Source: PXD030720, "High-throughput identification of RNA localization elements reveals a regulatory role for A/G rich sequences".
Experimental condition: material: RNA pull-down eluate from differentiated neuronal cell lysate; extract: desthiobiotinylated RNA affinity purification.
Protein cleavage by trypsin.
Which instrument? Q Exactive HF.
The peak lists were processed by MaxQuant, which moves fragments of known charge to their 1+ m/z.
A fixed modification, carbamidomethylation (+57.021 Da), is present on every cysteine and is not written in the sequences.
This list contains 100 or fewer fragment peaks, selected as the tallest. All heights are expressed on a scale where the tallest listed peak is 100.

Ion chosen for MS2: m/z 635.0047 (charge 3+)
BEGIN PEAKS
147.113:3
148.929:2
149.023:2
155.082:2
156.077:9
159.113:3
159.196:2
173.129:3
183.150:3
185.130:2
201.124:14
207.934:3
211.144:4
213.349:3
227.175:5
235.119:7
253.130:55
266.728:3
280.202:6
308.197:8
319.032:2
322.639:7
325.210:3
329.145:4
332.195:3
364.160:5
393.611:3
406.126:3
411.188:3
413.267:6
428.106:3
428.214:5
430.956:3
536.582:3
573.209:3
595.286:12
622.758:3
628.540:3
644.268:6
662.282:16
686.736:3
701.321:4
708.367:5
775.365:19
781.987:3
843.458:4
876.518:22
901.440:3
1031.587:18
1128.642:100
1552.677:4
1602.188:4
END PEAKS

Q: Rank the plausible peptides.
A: QEAVSM[+15.9949]IPPLLLNVEPH
How sure: 0.99

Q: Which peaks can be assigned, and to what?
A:
156.077 → y1
253.130 → y2
595.286 → y5
708.367 → y6
1031.587 → y9
1128.642 → y10
329.145 → b3
428.214 → b4
662.282 → b6
775.365 → b7
235.119 → y2-H2O
364.160 → y3-H2O
411.188 → b4-NH3
644.268 → b6-H2O
183.150 → IP-CO internal
211.144 → IP internal
227.175 → LL internal
308.197 → IPP internal

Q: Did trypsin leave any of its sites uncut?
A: It has none.

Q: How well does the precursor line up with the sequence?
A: Using the theoretical m/z of 635.0046, one obtains an error of +0.1 ppm.